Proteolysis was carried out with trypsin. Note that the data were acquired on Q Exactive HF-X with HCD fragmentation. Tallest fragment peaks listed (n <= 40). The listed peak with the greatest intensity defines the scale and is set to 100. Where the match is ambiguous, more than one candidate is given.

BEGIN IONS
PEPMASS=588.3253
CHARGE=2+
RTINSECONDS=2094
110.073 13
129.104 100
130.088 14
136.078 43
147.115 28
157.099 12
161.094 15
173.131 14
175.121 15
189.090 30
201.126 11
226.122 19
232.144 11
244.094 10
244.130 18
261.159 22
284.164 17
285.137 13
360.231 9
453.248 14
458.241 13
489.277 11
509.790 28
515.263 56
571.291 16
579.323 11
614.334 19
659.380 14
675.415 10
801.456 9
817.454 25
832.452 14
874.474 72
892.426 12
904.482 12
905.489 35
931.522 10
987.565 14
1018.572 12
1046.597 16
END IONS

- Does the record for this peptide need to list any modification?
  No modifications to list.

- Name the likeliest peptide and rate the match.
  1. TSIGGTAVENVK (98%)

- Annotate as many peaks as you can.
  129.104 -> y1-H2O | 130.088 -> y1-NH3 | 147.115 -> y1 | 161.094 -> a2 | 189.090 -> b2 | 284.164 -> b3-H2O | 360.231 -> y3 | 489.277 -> y4 | 579.323 -> parent-H2O 2+ | 659.380 -> y6 | 817.454 -> y8 | 874.474 -> y9 | 987.565 -> y10